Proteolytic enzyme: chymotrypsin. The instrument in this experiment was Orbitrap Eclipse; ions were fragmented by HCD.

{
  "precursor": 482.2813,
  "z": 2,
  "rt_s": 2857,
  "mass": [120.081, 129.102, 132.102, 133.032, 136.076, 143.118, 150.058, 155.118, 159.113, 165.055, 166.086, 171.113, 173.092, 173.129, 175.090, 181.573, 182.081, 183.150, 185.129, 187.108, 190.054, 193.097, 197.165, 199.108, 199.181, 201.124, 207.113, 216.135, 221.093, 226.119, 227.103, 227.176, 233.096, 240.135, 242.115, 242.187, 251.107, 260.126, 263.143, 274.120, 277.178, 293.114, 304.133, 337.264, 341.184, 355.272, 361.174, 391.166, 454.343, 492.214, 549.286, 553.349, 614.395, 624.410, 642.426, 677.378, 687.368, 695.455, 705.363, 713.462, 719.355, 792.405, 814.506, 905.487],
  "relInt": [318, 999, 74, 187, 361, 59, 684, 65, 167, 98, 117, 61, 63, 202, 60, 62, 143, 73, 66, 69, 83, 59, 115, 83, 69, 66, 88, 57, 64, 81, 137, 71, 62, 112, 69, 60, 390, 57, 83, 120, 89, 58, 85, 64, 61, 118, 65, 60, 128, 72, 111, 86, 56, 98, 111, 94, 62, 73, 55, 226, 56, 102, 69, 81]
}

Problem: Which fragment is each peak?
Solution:
ion	m/z
y1	150.058
y2	251.107
b2	242.187
b3	355.272
b4	454.343
b6	642.426
b7	713.462
b8	814.506
y2-H2O	233.096
y3-H2O	304.133
y4-H2O	391.166
y5-H2O	492.214
b3-H2O	337.264
b6-H2O	624.410
b7-H2O	695.455
int TSA-H2O	242.115
int TSA	260.126
int TSAT	361.174

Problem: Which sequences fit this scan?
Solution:
1. KLIVTSATM | 99%

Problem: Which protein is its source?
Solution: Pre-mRNA-splicing factor ATP-dependent RNA helicase PRP16 (DHX38, Q92620), residues 679 to 687.

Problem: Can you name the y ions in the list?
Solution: y1 and y2.

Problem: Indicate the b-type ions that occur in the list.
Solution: b2, b3, b4, b6, b7 and b8.